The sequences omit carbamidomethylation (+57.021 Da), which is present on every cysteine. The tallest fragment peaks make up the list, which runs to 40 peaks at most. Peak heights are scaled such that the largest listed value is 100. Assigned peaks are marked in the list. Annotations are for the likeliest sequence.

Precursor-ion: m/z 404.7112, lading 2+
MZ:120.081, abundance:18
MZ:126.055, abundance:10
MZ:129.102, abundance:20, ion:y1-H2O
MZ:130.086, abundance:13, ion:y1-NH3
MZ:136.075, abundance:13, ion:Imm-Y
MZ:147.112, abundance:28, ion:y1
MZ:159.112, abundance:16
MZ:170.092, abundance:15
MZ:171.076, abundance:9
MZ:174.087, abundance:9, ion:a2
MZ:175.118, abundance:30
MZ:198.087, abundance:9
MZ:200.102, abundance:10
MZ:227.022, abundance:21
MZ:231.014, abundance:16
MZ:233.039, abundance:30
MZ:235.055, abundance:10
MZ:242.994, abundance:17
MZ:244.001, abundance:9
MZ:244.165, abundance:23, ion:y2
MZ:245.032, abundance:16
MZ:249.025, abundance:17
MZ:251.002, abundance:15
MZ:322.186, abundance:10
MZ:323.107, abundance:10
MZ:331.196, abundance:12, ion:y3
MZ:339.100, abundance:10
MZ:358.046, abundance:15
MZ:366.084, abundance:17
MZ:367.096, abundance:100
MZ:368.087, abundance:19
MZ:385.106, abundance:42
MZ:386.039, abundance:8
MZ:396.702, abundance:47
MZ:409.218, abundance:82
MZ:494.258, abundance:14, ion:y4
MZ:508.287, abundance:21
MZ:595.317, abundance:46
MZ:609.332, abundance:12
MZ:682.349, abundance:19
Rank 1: NSLYSPK (80%)
Measured neutral mass: 807.408 Da

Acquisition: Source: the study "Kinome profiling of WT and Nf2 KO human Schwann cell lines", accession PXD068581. The sample was obtained from Homo sapiens. Experimental condition: strain: hTERT ipn02.3 2lambda Schwann cell line; material: cultured Schwann cells; genotype: NF2 knockout; clone: NF2 knockout clone 3; medium: DMEM with 10% fetal bovine serum; extract: multiplexed kinase inhibitor bead (MIB) enrichment. Enzyme: trypsin. Fragment spectra were generated by HCD and measured on Q Exactive HF.